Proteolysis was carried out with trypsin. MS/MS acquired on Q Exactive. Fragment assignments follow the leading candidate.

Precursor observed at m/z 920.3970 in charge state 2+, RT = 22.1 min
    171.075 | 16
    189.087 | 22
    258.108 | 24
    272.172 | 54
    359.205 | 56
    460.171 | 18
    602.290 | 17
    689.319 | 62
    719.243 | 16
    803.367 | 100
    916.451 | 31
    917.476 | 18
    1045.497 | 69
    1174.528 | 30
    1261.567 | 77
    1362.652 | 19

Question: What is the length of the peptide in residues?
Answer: 17 residues in total.

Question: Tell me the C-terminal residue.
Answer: Arginine [R].

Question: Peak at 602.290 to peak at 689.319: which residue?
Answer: It works out to 87.029, which fits serine (S) (residue mass 87.032).

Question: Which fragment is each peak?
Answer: 272.172 (y2 +PR) | 359.205 (y3 +S) | 602.290 (y5 +QD) | 689.319 (y6 +S) | 803.367 (y7 +N) | 916.451 (y8 +L) | 1045.497 (y9 +E) | 1174.528 (y10 +E) | 1261.567 (y11 +S) | 189.087 (b2 +ST) | 171.075 (b2-H2O) | 258.108 (b3-H2O) | 460.171 (b5-H2O)

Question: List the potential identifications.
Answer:
1. STSSDTSEELNSQDSPR (confidence 0.99)

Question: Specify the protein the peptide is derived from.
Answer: Na(+)/H(+) exchange regulatory cofactor NHE-RF (NHERF1, A0A8P0SA85), residues 295 to 311; it is shared, with other genes numbering 1.

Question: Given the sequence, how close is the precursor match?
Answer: With a calculated m/z of 920.3956, the error comes to +1.5 ppm.

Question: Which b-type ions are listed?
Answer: b2.